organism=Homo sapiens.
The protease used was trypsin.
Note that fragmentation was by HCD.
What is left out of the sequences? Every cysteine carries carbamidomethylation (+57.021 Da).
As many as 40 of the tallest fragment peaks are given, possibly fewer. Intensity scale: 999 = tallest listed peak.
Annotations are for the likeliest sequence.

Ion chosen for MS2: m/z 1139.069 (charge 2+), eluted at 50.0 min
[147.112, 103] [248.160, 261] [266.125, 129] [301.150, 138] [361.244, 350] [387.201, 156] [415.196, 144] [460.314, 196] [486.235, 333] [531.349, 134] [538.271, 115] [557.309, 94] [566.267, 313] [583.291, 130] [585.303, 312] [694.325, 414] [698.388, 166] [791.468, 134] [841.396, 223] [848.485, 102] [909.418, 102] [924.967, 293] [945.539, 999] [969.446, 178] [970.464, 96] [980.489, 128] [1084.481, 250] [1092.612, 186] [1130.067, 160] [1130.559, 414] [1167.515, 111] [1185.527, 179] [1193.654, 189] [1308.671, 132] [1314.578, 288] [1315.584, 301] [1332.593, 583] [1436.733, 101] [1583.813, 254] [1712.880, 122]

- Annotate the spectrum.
  y1 (147.11) | y2 (248.16) | internal QH (266.13) | b3 (301.15) | y3 (361.24) | internal PGPY (415.20) | y4 (460.31) | internal PGPYA (486.24) | y5 (531.35) | a5 (538.27) | b5 (566.27) | internal PGPYAV (585.30) | b6 (694.33) | y7 (791.47) | b7 (841.40) | y8 (848.49) | b16++ (909.42) | y16++ (924.97) | y9 (945.54) | b8 (969.45) | y17-NH3++ (980.49) | b9 (1084.48) | y10 (1092.61) | p-H2O++ (1130.07) | p-NH3++ (1130.56) | b10-H2O (1167.52) | b10 (1185.53) | y11 (1193.65) | y12 (1308.67) | b11-H2O (1314.58) | b11-H2O isotope (1315.58) | b11 (1332.59) | y13 (1436.73) | y14 (1583.81)

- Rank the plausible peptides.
  NSVQHQFQDTFPGPYAVLTK [0.99]

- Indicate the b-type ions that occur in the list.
  b3, b5, b6, b7, b8, b9, b10, b11 and b16.

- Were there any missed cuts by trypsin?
  The peptide contains none.

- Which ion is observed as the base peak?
  The signal at m/z 945.539 corresponds to y9, namely the last 9 residues (PGPYAVLTK), charge 1+.

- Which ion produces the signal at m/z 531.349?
  The identity of the m/z 531.349 peak is y5: the last 5 residues (AVLTK), charge 1+.